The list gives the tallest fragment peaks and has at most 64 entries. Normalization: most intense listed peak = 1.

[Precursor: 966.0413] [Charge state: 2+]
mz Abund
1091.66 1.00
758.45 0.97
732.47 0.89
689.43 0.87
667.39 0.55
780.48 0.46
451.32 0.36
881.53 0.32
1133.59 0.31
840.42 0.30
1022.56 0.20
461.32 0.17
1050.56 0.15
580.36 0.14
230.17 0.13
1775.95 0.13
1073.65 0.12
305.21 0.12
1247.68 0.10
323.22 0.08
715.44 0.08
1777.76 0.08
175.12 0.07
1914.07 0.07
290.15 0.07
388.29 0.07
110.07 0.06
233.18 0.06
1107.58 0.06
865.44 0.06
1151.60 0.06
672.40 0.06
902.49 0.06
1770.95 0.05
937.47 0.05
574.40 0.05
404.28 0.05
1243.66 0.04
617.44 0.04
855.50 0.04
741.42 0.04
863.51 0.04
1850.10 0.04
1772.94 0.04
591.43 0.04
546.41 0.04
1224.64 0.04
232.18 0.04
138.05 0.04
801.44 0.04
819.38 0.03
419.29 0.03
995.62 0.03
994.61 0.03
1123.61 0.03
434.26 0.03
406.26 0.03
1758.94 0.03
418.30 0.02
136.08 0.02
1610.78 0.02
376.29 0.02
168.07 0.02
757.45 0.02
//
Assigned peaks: y1 451.32 | y2 580.36 | y3 667.39 | y4 780.48 | y5 881.53 | y6 994.61 | y7 1091.66 | b1 461.32 | b2 574.40 | b3 689.43 | b4 840.42 | b5 937.47 | b6 1050.56 | b7 1151.60 | y5-H2O 863.51 | y7-H2O 1073.65 | y8-H2O 1224.64 | b3-NH3 672.40 | b7-H2O 1133.59 | a2 546.41 | a6 1022.56 | a7 1123.61 | intact tag 305.21 | y6 13C 995.62
Rank 1: (+304.21)-RLDC(+47.98)PLTLSEK(+304.21)
Assignment confidence: 0.90
Close rivals: n/a
Monoisotopic mass: 1930.0691 Da
Mass error: -0.5 ppm
Matched intensity: 59%
Organism: Python bivittatus
Precursor neutral mass: 1930.068 Da

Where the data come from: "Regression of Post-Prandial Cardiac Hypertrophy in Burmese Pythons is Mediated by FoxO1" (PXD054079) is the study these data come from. Source organism: Python bivittatus. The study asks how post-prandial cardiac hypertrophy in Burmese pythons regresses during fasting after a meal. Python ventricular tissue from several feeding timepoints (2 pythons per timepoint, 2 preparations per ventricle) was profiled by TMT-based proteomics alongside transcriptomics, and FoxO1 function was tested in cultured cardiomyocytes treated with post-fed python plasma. The sample: material: heart ventricle tissue; mixed: pooled feeding timepoints (TMT multiplex). Enzymatic digestion was performed using trypsin. MS/MS acquired on Q Exactive HF-X. These are deconvoluted peaks, so an ion of higher charge, the precursor included, can appear at its 1+ m/z.